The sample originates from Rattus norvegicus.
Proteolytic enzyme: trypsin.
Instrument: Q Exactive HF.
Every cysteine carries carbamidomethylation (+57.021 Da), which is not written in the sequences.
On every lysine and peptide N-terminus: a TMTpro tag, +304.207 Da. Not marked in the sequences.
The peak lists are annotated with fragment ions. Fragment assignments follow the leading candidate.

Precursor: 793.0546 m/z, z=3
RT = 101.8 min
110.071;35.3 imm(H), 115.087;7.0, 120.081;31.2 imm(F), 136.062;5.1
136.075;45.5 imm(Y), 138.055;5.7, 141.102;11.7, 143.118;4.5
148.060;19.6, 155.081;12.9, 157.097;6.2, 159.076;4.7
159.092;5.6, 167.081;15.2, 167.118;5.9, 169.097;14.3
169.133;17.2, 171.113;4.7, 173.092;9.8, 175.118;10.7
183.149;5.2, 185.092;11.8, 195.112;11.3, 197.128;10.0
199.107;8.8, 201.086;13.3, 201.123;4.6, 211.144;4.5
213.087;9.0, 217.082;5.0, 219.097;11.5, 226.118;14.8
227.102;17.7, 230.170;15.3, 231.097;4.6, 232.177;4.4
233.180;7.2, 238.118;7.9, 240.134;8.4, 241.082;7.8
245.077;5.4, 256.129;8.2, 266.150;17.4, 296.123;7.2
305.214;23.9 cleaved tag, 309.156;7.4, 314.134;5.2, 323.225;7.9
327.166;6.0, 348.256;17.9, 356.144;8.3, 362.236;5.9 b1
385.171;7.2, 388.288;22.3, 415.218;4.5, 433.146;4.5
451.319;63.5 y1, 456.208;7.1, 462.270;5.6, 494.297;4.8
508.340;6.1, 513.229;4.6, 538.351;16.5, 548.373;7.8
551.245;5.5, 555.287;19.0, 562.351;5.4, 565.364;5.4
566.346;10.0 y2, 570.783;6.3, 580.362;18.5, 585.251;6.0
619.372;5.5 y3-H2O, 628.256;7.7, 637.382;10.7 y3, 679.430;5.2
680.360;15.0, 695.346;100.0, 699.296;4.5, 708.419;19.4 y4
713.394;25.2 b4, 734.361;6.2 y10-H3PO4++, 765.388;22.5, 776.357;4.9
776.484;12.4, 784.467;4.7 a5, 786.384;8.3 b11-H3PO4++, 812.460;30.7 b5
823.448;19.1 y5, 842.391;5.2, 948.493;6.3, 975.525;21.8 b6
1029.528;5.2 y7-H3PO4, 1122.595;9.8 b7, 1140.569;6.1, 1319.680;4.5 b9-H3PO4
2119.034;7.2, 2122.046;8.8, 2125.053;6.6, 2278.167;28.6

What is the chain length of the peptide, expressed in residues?
Peptide length = 15 residues.

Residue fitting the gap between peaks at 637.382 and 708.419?
The difference is 71.037, which corresponds to alanine (A), residue mass 71.037.

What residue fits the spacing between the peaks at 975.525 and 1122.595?
Subtraction gives 147.070, which matches the residue mass of phenylalanine (F) (147.068).

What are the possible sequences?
{"GFGFVYFQS[Phospho]HDAADK": "99%"}